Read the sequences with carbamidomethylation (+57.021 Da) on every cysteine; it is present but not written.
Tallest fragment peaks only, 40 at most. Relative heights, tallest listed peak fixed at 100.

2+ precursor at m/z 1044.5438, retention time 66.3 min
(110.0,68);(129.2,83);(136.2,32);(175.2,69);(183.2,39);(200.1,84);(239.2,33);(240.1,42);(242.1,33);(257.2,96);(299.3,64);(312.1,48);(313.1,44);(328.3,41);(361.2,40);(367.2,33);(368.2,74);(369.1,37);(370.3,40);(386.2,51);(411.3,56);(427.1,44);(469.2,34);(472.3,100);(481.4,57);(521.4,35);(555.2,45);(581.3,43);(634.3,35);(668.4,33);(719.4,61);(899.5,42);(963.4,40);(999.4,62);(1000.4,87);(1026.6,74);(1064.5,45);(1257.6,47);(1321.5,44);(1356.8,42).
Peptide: VAQGAQLVQETGATM[Oxidation]DAILR - 90%
Mods: oxidation on M15
Molecular formula: C87H150N26O31S
Bond coverage: 9 of 19
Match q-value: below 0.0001
Assigned peaks:
| m/z | ion |
|---|---|
| 175.2 | y1 |
| 299.3 | b3 |
| 427.1 | b5 |
| 472.3 | y4 |
| 555.2 | b6 |
| 668.4 | b7 |
| 963.4 | y9 |
| 1064.5 | y10 |
| 1321.5 | y12 |

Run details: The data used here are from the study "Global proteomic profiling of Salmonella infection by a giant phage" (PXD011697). The sample was prepared from Salmonella phage SPN3US. Conditions of this sample: material: cells; medium: M9CA medium with glucose. Protein digestion was performed with trypsin. For these measurements the instrument was Orbitrap Fusion Lumos. Low-resolution MS/MS; allow 0.5 m/z on fragment masses.